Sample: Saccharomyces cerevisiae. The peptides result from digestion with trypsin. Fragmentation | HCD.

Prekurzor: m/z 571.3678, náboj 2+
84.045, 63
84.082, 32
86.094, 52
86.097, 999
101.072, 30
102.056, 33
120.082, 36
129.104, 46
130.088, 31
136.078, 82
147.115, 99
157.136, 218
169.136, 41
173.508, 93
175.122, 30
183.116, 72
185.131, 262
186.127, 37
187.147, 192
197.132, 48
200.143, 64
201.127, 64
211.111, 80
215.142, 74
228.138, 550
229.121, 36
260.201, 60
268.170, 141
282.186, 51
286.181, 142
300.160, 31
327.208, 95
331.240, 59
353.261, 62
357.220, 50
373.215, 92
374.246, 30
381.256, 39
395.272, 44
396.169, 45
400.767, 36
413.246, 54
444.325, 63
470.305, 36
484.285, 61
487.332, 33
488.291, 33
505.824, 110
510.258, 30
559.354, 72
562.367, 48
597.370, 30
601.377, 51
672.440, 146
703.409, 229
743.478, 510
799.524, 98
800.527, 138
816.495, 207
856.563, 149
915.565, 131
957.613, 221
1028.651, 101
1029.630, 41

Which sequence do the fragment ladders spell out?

In neutral form, the 2+ precursor at m/z 571.3678 has a mass of 1140.721 Da.

From the C-terminus, the y series, with water plus one proton (19.018) as its origin:
y1 147.115: +128.097 = K
y2 260.201: +113.086 = L/I
y3 331.240: +71.039 = A
y4 444.325: +113.085 = L/I
y5 559.354: +115.029 = D
y6 672.440: +113.086 = L/I
y7 743.478: +71.038 = A
y8 856.563: +113.085 = L/I
y9 957.613: +101.050 = T
y10 1028.651: +71.038 = A
How far from the last y ion to MH+? 113.08 = L/I

b fragments, read from the N-terminus, starting with one proton (1.007):
b2 185.131: +184.124 = a gap (could be A + L/I, in either order)
b3 286.181: +101.050 = T
b5 470.305: +184.124 = a gap (could be A + L/I, in either order)

Matched to IATIALDIALK, 1140.712 Da calc. The ladders do not distinguish L from I.

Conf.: almost certain
Fragment matches:
147.115  y1+
260.201  y2+
331.240  y3+
444.325  y4+
559.354  y5+
672.440  y6+
743.478  y7+
856.563  y8+
957.613  y9+
1028.651  y10+
185.131  b2+
286.181  b3+
470.305  b5+
129.104  y1-H2O+
130.088  y1-NH3+
505.824  y10-H2O++
268.170  b3-H2O+
381.256  b4-H2O+
157.136  a2+
562.367  precursor-H2O++
187.147  internal TI-CO
197.132  internal TI-H2O
201.127  internal LD-CO
215.142  internal TI
229.121  internal LD
300.160  internal ALD
357.220  internal ATIA
413.246  internal IALD
84.082  imm(K-NH3)
86.097  imm(L/I)
Probable co-eluting peptide: LNVLSELNLK (2+), giving b2+ 228.138, b3+ 327.208, y3+ 374.246, y4+ 487.332, y6+ 703.409, y7+ 816.495, y8+ 915.565